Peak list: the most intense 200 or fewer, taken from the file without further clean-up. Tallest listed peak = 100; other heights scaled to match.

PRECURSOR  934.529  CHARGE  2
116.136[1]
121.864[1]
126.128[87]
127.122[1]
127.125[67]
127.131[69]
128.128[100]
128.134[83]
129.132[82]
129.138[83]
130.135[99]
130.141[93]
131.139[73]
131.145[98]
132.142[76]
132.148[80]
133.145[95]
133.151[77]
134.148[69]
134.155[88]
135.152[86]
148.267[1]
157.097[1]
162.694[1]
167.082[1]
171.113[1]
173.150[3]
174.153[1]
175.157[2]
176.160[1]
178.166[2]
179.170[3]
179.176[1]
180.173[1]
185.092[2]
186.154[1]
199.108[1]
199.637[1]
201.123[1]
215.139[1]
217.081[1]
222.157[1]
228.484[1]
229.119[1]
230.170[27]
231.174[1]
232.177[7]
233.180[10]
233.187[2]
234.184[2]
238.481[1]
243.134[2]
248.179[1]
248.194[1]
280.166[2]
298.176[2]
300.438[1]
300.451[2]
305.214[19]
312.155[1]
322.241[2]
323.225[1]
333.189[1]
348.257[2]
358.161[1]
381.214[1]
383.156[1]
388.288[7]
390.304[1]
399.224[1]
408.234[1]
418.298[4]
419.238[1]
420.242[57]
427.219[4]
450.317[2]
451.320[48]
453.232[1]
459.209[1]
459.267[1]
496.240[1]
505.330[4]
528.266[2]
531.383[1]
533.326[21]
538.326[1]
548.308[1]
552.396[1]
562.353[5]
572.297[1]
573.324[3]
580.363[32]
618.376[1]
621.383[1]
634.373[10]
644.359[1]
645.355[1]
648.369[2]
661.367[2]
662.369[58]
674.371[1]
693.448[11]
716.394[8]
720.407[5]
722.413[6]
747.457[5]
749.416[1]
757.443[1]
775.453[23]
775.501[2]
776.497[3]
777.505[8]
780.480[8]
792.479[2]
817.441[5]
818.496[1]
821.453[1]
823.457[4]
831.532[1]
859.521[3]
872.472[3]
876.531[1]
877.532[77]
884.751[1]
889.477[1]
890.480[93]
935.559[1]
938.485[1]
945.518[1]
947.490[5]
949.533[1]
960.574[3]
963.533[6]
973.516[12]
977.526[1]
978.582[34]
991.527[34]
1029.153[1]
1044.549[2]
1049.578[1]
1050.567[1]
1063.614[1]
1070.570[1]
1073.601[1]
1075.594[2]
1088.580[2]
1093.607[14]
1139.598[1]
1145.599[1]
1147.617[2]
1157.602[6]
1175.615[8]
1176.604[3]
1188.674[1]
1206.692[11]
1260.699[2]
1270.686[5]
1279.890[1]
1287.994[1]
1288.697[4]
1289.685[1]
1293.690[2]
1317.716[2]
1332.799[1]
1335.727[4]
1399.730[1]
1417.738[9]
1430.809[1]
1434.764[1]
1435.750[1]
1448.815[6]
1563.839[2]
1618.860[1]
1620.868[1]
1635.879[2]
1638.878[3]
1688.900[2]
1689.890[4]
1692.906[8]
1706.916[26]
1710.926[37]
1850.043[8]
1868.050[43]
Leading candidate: (+304.21)-DLELDTPSIEK(+304.21)
Assignment confidence: high, 99%
Share of listed intensity explained: 89%; Neutral mass: 1867.043 Da; Stretches of unproven order: none
Peak assignments: 451.320: y1; 580.363: y2; 693.448: y3; 780.480: y4; 877.532: y5; 978.582: y6; 1093.607: y7; 1206.692: y8; 1335.727: y9; 1448.815: y10; 420.242: b1; 533.326: b2; 662.369: b3; 775.453: b4; 890.480: b5; 991.527: b6; 1088.580: b7; 1175.615: b8; 1288.697: b9; 1417.738: b10; 562.353: y2-H2O; 859.521: y5-H2O; 960.574: y6-H2O; 1075.594: y7-H2O; 1188.674: y8-H2O; 1317.716: y9-H2O; 1430.809: y10-H2O; 716.394: y10-NH3++; 644.359: b3-H2O; 757.443: b4-H2O; 872.472: b5-H2O; 973.516: b6-H2O; 1070.570: b7-H2O; 1157.602: b8-H2O; 1270.686: b9-H2O; 1399.730: b10-H2O; 505.330: a2; 634.373: a3; 747.457: a4; 963.533: a6; 1147.617: a8; 1260.699: a9; 1868.050: prec; 157.097: int. PS-CO; 167.082: int. PS-H2O; 171.113: int. TP-CO; 185.092: int. PS; 199.108: int. TP; 201.123: int. SI; 215.139: int. LE-CO; 217.081: int. DT; 229.119: int. LD; 243.134: int. LE; 280.166: int. PSI-H2O; 298.176: int. PSI; 358.161: int. ELD; 399.224: int. TPSI; 427.219: int. LDTP; 459.209: int. ELDT; 305.214: intact tag; 126.128: tag reporter; 127.122: tag reporter; 127.125: tag reporter; 127.131: tag reporter; 128.128: tag reporter; 128.134: tag reporter; 129.132: tag reporter; 129.138: tag reporter; 130.135: tag reporter; 130.141: tag reporter; 131.139: tag reporter; 131.145: tag reporter; 132.142: tag reporter; 132.148: tag reporter; 133.145: tag reporter; 133.151: tag reporter; 134.148: tag reporter; 134.155: tag reporter; 135.152: tag reporter

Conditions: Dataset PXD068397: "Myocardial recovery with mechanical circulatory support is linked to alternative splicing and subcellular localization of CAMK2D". Sample origin: Homo sapiens. Protease: trypsin. Mass spectrometer used: Q Exactive HF-X. Where isotope peaks gave a fragment's charge, it was converted to its singly charged m/z.